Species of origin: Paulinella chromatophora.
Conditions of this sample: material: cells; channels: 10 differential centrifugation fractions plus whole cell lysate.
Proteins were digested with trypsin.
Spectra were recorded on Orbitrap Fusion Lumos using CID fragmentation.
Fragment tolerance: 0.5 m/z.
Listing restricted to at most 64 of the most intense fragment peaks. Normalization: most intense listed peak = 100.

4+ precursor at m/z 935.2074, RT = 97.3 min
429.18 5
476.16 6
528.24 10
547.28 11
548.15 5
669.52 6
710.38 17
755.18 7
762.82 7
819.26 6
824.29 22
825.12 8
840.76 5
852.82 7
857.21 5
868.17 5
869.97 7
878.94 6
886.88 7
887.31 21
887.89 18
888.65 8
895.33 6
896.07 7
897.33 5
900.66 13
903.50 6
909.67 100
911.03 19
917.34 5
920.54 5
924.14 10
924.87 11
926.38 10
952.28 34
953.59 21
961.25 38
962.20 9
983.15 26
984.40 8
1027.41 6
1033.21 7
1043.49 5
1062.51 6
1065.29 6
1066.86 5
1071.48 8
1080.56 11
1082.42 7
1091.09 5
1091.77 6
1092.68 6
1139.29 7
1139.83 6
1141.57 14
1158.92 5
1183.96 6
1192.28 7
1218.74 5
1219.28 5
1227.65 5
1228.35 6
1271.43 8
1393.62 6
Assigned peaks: 476.16 -> y4; 547.28 -> y5; 710.38 -> y6; 824.29 -> y7; 895.33 -> y8; 952.28 -> y9; 1080.56 -> y10; 1227.65 -> y11; 909.67 -> y16 2+; 983.15 -> y17 2+; 1218.74 -> y19 2+; 924.14 -> y22 3+; 429.18 -> b4; 528.24 -> b5; 887.31 -> b15 2+; 961.25 -> b16 2+; 1091.09 -> b18 2+; 1192.28 -> b20 2+; 1062.51 -> y10-H2O; 1141.57 -> b19 2+ or y29 3+; 548.15 -> y5 13C; 825.12 -> y7 13C
Sequence: ADELVNGAAQAVYNK[TMT6plex]FPYTTQM[Oxidation]QGANYASDVR
Probability: 0.99
Also possible: none close
PTMs: a TMT 6/10/11-plex tag on K15 and oxidation on M22
Molecular formula: C160[13C]4H250N43[15N]O54S
Monoisotopic mass: 3736.7994 Da
Mass error: +0.3 ppm
Explained intensity: 54%
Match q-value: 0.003
Measured neutral mass: 3736.800 Da